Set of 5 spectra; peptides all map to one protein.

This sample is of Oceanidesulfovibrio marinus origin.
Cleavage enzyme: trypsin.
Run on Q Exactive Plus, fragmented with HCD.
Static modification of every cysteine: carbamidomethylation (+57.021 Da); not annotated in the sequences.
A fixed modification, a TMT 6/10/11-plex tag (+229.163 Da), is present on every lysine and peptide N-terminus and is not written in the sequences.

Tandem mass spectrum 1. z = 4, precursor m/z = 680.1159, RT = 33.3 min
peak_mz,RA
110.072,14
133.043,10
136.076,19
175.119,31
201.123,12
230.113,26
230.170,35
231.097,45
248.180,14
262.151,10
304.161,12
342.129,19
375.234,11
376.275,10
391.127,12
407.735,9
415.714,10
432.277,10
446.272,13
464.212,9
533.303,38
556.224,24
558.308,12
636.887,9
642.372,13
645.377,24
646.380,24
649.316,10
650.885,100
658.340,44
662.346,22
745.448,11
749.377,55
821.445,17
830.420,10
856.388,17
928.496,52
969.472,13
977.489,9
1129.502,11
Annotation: {"175.119": "y1", "201.123": "internal-IS", "230.170": "intact tag", "231.097": "internal-ET", "262.151": "y2", "342.129": "internal-PED", "375.234": "y3", "446.272": "y4", "533.303": "y5", "556.224": "internal-PEDVD", "558.308": "b3", "642.372": "b8-NH3(2+)", "650.885": "b8(2+)", "662.346": "y6", "749.377": "y7", "821.445": "b11(2+)", "830.420": "b6", "928.496": "b13(2+)", "977.489": "y9"}
Ranked matches:
* QAETNGLKPEDVDISESALSR (confidence 99%)

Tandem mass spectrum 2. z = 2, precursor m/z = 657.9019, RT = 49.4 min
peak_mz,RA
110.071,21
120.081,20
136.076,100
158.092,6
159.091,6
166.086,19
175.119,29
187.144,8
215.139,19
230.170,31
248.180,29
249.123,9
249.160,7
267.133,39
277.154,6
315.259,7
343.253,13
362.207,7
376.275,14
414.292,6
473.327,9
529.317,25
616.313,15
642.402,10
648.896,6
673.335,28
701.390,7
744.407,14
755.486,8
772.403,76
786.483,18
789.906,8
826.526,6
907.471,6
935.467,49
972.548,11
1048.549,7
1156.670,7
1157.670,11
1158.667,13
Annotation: {"158.092": "y1-NH3", "175.119": "y1", "230.170": "intact tag", "315.259": "a1", "343.253": "b1", "414.292": "b2", "529.317": "b3", "642.402": "b4", "648.896": "parent-H2O(2+)", "755.486": "b5", "786.483": "y7", "826.526": "b6", "972.548": "y9"}
Ranked matches:
* LADLIASNLR (confidence 99%)

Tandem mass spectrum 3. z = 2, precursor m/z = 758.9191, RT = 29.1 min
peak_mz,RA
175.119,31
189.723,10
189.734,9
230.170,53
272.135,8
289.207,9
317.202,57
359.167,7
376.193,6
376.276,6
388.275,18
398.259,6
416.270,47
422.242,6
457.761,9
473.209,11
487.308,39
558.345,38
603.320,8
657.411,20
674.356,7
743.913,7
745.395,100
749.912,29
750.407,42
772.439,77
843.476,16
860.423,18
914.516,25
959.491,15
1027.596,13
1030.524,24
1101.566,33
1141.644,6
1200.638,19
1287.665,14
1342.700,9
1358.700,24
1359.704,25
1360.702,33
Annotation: {"175.119": "y1", "230.170": "intact tag", "272.135": "y2-NH3", "289.207": "a1", "317.202": "b1", "359.167": "y3-NH3", "376.193": "y3", "388.275": "a2", "398.259": "b2-H2O", "416.270": "b2", "473.209": "y4-NH3", "487.308": "b3", "558.345": "b4", "603.320": "y5", "657.411": "b5", "674.356": "y6", "745.395": "y7", "749.912": "parent-H2O(2+)", "750.407": "parent-NH3(2+)", "772.439": "b6", "843.476": "b7", "860.423": "y8", "914.516": "b8", "959.491": "y9", "1027.596": "b9", "1030.524": "y10", "1101.566": "y11", "1141.644": "b10", "1200.638": "y12", "1342.700": "b12"}
Ranked matches:
* SVAAVDAALNSNR (confidence 99%)

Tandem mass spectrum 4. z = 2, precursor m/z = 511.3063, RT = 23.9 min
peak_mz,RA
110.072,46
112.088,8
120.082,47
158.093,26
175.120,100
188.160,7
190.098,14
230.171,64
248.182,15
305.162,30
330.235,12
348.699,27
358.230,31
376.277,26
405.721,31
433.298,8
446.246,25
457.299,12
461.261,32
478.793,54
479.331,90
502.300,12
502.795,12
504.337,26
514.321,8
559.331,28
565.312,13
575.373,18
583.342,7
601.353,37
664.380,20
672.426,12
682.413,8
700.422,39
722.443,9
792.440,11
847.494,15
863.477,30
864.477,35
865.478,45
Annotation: {"112.088": "imm R-NH3", "120.082": "imm F", "158.093": "y1-NH3", "175.120": "y1", "230.171": "intact tag", "305.162": "y2-NH3", "330.235": "a1", "358.230": "b1", "457.299": "b2", "502.300": "parent-H2O(2+)", "502.795": "parent-NH3(2+)", "514.321": "b3", "565.312": "y5", "583.342": "b4-H2O", "601.353": "b4", "664.380": "y6", "672.426": "a5", "682.413": "b5-H2O", "700.422": "b5", "847.494": "b6"}
Ranked matches:
* QVGSVFR (confidence 99%)

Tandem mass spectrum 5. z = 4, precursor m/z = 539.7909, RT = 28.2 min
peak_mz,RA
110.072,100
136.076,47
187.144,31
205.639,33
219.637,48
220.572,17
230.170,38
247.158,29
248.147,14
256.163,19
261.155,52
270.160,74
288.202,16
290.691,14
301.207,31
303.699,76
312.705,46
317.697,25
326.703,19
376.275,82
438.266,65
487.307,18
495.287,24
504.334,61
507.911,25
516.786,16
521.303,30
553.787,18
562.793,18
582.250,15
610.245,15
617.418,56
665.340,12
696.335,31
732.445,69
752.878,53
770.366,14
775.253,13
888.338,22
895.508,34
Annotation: {"110.072": "imm H", "136.076": "imm Y", "219.637": "b2(2+)", "230.170": "intact tag", "261.155": "b3-H2O(2+)", "270.160": "b3(2+)", "301.207": "b1", "317.697": "b4-H2O(2+)", "326.703": "b4(2+)", "376.275": "y1", "438.266": "b2", "487.307": "y2-NH3", "504.334": "y2", "516.786": "y6(2+)", "521.303": "b3-H2O", "553.787": "b8-H2O(2+)", "562.793": "b8(2+)", "617.418": "y3", "696.335": "y9(2+)", "732.445": "y4", "752.878": "y10(2+)", "770.366": "b11(2+)", "895.508": "y5"}
Ranked matches:
* AHTILDEDHYDLQK (confidence 99%)

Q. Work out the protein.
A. Lon protease (lon, A0A6P1ZFG2).

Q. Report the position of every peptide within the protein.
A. SVAAVDAALNSNR (65-77), LADLIASNLR (196-205), AHTILDEDHYDLQK (347-360), QAETNGLKPEDVDISESALSR (542-562), QVGSVFR (579-585).

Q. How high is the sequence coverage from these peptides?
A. Covered residues: 65/808 (8%).